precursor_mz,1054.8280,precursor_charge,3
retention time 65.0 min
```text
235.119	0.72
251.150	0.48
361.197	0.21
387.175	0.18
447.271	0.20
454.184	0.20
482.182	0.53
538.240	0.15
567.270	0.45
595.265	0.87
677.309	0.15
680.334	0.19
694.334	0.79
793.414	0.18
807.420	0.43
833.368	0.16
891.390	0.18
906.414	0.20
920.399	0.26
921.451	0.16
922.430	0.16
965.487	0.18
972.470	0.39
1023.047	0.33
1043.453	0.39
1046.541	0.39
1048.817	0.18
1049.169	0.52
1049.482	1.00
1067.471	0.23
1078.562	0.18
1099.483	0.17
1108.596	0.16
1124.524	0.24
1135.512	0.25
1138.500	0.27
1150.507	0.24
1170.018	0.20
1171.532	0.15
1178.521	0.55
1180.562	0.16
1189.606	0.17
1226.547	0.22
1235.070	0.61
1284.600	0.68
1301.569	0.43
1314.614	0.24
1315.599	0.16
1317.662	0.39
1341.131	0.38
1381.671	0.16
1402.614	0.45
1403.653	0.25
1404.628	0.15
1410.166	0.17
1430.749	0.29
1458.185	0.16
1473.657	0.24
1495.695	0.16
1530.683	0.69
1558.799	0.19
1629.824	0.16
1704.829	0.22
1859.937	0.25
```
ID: unassigned
Precursor neutral mass: 3161.462 Da

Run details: Sample origin: Homo sapiens. Sample details: material: depleted plasma; treatment: adalimumab; clinical group: axial spondyloarthritis, responder. The enzyme used for digestion was trypsin. Instrument used: Q Exactive HF.